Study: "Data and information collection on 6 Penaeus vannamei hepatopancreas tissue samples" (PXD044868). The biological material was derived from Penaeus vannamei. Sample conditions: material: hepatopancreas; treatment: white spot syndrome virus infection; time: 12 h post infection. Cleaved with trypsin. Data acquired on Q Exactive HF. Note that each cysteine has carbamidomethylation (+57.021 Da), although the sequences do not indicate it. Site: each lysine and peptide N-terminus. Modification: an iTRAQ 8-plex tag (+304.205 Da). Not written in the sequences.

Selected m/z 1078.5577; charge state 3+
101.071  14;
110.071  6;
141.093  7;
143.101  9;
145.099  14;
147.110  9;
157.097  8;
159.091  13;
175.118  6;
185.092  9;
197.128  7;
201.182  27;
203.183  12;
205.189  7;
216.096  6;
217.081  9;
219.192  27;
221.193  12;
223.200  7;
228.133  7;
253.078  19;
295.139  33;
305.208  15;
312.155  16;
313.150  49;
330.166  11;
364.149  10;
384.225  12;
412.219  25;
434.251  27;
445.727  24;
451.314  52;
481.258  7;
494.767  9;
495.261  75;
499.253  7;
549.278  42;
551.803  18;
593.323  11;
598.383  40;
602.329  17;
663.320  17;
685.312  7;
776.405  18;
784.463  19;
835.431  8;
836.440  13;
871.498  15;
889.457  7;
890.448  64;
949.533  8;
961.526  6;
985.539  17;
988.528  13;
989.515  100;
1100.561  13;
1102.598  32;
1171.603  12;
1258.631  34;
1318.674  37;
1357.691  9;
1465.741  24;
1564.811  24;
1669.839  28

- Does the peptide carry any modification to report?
  Yes, deamidation on N2.

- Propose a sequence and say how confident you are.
    EN[+0.9840]NLNVITDFVPSQVSADNSWFK | high

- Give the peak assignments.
  989.515 [b6], 890.448 [b5], 451.314 [y1], 313.150 [int. PSQ], 549.278 [b2], 598.383 [y2], 1318.674 [b9], 1258.631 [y8], 295.139 [int. PSQ-H2O], 1102.598 [b7], 1669.839 [y12], 434.251 [b1], 412.219 [int. VPSQ], 1465.741 [b10], 1564.811 [b11], 784.463 [y3], 776.405 [b4], 663.320 [b3], 985.539 [y5], 312.155 [int. ITD-H2O], 871.498 [y4], 101.071 [imm Q], 159.091 [imm W], 1100.561 [y6], 1171.603 [y7], 384.225 [y3-NH3++], 330.166 [int. ITD], 364.149 [int. TDF], 185.092 [int. PS], 217.081 [int. TD], 1357.691 [y9], 835.431 [y12++], 157.097 [int. PS-CO], 499.253 [int. PSQVS], 197.128 [int. VP], 228.133 [int. NL], 961.526 [a6], 216.096 [int. SQ]

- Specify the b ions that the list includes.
  b1, b2, b3, b4, b5, b6, b7, b9, b10 and b11.

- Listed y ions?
  y1, y2, y3, y4, y5, y6, y7, y8, y9 and y12.

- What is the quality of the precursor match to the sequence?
  Theoretical m/z 1078.5573; mass error +0.3 ppm.

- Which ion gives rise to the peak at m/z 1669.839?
  m/z 1669.839: y12, the last 12 residues (PSQVSADNSWFK), charge 1+.